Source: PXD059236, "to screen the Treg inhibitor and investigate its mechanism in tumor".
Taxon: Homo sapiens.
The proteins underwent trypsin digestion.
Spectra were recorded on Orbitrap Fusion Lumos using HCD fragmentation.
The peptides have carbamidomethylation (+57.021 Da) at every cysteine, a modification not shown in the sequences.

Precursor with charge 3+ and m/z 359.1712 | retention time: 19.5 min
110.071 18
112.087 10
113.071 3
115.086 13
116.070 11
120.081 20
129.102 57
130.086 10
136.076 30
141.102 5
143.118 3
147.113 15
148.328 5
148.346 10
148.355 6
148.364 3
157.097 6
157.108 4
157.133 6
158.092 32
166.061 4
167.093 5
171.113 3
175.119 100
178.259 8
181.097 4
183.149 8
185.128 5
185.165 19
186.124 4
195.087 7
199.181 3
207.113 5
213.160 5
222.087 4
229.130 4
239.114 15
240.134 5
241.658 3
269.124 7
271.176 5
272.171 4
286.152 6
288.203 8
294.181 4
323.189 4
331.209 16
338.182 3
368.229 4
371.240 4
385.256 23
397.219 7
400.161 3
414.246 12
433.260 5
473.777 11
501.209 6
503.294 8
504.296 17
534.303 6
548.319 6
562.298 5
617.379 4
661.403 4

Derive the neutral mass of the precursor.
By the relation M = (m/z − 1.00728) × 3, M is 1074.492 Da.

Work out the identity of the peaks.
175.119 (y(1) +R), 331.209 (y(3) +GV), 239.114 (b(2) +TH), 501.209 (b(4) +FD), 157.108 (y(1)-H2O), 158.092 (y(1)-NH3), 400.161 (internal-HFD), 110.071 (imm. H), 112.087 (imm. R-NH3), 120.081 (imm. F)

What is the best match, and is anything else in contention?
THFDPM(ox)GVR [95%]
Probably co-isolated: KERLYPLR, charge 3, m/z 358.89; its peaks: 288.203 (y(2)), 385.256 (y(3)), 414.246 (b(3)), 548.319 (y(4)), 661.403 (y(5))